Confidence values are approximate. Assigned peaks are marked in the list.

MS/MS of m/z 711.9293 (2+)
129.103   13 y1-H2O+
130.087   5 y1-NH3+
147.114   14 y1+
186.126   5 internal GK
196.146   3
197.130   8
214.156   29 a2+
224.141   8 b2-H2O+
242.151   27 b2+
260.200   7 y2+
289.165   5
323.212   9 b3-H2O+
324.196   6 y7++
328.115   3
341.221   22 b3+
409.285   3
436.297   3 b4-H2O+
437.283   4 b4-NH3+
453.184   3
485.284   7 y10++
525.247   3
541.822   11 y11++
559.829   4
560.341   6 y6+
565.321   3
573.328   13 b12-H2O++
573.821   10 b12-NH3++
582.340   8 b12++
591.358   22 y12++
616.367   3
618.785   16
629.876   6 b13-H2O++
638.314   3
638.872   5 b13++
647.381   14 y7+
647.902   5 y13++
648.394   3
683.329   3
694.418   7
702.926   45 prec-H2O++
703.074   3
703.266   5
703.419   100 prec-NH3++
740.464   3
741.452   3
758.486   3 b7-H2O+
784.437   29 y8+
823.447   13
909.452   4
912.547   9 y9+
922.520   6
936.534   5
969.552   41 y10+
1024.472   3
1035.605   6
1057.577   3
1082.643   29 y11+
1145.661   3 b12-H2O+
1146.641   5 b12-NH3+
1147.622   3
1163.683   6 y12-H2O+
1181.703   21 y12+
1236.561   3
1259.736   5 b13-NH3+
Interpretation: QIVIGKHSGTAAIK (prob. 99%)
Mass error: +6.0 ppm
Cleavages seen: 10 of 13
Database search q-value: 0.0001
Precursor neutral mass: 1421.844 Da

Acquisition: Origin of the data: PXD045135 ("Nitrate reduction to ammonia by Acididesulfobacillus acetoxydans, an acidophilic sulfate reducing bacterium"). The sample comes from Acididesulfobacillus acetoxydans. Proteins were digested with trypsin. Run on Orbitrap Exploris 480, fragmented with HCD.